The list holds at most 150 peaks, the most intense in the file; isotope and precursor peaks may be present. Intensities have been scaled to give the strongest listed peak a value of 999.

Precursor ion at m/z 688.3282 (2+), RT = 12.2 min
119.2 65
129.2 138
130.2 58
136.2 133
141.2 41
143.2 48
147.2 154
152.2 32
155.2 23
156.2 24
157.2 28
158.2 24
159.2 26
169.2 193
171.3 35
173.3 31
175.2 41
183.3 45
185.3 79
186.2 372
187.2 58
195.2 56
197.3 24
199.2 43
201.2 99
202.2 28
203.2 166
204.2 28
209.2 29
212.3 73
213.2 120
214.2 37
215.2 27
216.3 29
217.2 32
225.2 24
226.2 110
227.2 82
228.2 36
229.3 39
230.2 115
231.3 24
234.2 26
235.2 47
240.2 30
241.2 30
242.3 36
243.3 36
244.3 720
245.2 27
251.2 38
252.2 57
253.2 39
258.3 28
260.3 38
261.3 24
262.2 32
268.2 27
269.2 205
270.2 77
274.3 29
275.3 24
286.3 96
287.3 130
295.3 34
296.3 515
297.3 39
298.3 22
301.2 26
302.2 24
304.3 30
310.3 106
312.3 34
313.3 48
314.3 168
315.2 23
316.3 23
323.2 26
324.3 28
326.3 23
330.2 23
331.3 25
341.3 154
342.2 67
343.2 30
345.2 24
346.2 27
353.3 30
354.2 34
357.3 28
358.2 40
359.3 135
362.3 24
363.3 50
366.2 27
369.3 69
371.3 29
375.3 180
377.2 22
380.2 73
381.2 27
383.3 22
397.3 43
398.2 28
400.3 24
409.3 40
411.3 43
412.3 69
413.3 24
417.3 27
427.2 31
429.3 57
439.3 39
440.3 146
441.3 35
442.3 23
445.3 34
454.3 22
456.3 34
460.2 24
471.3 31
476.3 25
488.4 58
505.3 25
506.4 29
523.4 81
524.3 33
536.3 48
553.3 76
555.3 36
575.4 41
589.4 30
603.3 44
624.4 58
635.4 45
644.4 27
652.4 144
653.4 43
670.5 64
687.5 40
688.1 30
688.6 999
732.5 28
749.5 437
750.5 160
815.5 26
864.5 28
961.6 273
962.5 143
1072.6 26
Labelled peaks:
y1-H2O	129.2
immonium Y	136.2
y1	147.2
b2-NH3	169.2
b2	186.2
b3-H2O	269.2
b3	287.3
y2	310.3
y6(2+)	375.3
b4-H2O	397.3
y3	409.3
y4-H2O	505.3
y4	523.4
y4 isotope	524.3
y5-NH3	635.4
y5	652.4
y5 isotope	653.4
y6-NH3	732.5
y6	749.5
y6 isotope	750.5
y7	864.5
y8	961.6
y8 isotope	962.5
y9-NH3	1072.6
Best match: GQTQPDPENVYK, 99%
Molecular formula: C59H90N16O22 | Explained intensity: 29% | Bonds covered: 10 of 11 | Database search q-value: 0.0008 | Protein: Poly [ADP-ribose] polymerase (552095, A0A7M7RB73) | Position in protein: 930-941 | Precursor neutral mass: 1374.642 Da | Residues whose order the peaks leave open: G1-Q2

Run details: This one is from Apis mellifera. The digestion used trypsin. Note that the data were acquired on Orbitrap Exploris 240 with HCD fragmentation. Expect fragment mass errors of up to 0.5 m/z.